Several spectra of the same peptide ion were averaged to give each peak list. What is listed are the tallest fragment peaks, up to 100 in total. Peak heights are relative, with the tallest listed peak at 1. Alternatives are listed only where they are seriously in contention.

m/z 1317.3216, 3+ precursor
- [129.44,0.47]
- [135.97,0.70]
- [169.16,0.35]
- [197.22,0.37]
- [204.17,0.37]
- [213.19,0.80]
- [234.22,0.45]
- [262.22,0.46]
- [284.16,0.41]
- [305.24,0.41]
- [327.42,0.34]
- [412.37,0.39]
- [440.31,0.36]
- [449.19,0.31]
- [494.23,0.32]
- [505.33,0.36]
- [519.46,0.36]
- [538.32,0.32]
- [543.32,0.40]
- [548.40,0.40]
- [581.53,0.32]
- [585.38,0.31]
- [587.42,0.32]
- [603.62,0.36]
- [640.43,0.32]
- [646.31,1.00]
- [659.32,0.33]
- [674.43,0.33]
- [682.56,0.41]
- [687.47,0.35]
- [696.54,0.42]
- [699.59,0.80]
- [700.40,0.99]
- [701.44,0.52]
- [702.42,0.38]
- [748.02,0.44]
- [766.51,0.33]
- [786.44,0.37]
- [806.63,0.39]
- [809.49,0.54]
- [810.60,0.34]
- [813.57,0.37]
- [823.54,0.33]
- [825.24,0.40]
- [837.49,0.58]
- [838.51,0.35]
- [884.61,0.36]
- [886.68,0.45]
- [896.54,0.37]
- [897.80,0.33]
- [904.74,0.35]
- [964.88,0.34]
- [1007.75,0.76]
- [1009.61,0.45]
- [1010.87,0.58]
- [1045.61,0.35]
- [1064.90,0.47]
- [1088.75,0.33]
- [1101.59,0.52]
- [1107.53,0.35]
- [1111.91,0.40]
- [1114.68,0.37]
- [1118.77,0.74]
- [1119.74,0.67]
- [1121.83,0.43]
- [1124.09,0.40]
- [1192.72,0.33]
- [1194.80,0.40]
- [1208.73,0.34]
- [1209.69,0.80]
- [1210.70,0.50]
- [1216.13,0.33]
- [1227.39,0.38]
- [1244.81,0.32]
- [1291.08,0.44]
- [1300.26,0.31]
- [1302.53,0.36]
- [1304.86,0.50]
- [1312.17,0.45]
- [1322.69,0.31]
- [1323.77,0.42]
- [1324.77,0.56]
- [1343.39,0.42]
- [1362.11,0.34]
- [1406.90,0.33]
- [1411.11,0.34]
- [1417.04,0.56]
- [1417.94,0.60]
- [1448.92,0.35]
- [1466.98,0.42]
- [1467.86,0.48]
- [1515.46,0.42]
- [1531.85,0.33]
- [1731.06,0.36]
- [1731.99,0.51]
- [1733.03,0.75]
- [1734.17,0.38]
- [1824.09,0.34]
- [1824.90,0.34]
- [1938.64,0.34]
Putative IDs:
- VLVC[Carbamidomethyl]DLHSSQAMGYFDIPVDHVYGQPVILDYLASK (confidence 99%)
Chemical formula: C180H273N43O53S2
Calculated mass: 3948.9430 Da
Intensity explained: 22%
Bonds covered: 13 of 34
Residues the ladder does not order: V1-L2, V3-D5, S8-F15, D16-I17, P18-V22, Y23-Q25, P26-I28, Y31-L32, S34-K35
Fragment matches:
213.19,b2
234.22,y2
305.24,y3
581.53,y5
587.42,b5
696.54,y6
700.40,b6
701.44,b6 isotope
809.49,y7
810.60,y7 isotope
837.49,b7
838.51,b7 isotope
1007.75,y18^2+
1118.77,y10
1121.83,y20^2+
1417.04,b25^2+
1466.98,y13
1467.86,y13 isotope

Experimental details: organism=Zea mays. Fragmentation by HCD. Fragment masses are of low resolution, good to about 0.5 m/z.